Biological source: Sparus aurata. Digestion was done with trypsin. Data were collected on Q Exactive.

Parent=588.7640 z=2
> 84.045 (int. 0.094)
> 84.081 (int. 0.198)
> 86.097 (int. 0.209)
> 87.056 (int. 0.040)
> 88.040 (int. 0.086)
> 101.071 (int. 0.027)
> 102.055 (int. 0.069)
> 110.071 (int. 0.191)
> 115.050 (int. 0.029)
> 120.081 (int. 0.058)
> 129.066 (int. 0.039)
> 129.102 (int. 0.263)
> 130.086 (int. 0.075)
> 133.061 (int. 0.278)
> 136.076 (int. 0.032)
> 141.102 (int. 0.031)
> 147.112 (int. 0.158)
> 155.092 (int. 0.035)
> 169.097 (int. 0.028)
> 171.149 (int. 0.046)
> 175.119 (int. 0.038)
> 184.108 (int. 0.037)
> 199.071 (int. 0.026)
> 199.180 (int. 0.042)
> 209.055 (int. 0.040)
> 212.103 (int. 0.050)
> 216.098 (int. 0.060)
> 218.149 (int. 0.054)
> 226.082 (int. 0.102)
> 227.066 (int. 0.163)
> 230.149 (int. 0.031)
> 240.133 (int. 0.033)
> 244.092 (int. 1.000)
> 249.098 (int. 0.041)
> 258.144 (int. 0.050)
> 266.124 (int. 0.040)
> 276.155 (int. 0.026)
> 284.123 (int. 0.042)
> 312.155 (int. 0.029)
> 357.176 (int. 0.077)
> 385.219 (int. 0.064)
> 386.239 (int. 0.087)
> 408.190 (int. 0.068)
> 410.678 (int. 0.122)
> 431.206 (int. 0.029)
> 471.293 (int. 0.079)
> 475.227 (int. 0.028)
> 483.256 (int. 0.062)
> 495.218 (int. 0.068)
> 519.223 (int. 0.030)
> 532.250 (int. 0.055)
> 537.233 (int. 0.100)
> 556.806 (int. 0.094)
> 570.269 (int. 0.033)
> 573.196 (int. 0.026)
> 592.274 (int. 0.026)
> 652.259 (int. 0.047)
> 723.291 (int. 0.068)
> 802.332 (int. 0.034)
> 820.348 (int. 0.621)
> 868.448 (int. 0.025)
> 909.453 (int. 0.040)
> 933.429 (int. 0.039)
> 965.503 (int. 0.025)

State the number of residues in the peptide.
Length: 10 residues.

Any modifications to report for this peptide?
Yes - carbamidomethylation on C8.

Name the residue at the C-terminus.
Lysine, symbol K.

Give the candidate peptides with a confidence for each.
#1 DQLPADEC(cam)TK, probability 99%

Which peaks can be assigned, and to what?
imm. E-H2O at 84.045; imm. K-NH3 at 84.081; imm. L/I at 86.097; a1+ at 88.040; imm. Q at 101.071; imm. E at 102.055; y1-H2O+ at 129.102; y1-NH3+ at 130.086; internal PA-CO at 141.102; y1+ at 147.112; internal PA at 169.097; a2+ at 216.098; b2-H2O+ at 226.082; b2-NH3+ at 227.066; y2-H2O+ at 230.149; b2+ at 244.092; internal PAD at 284.123; b3+ at 357.176; y3+ at 408.190; y7++ at 410.678; y4-H2O+ at 519.223; y4+ at 537.233; internal PADEC(cam) at 573.196; y5+ at 652.259; y6+ at 723.291; y7-H2O+ at 802.332; y7+ at 820.348; y8+ at 933.429

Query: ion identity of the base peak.
At m/z 244.092 the ion is b2+, which denotes the first 2 residues (DQ), charge 1+.

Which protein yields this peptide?
Stress-70 protein, mitochondrial (HSPA9, A0A671VRA1), residues 598 to 607 (shared; other genes: 1).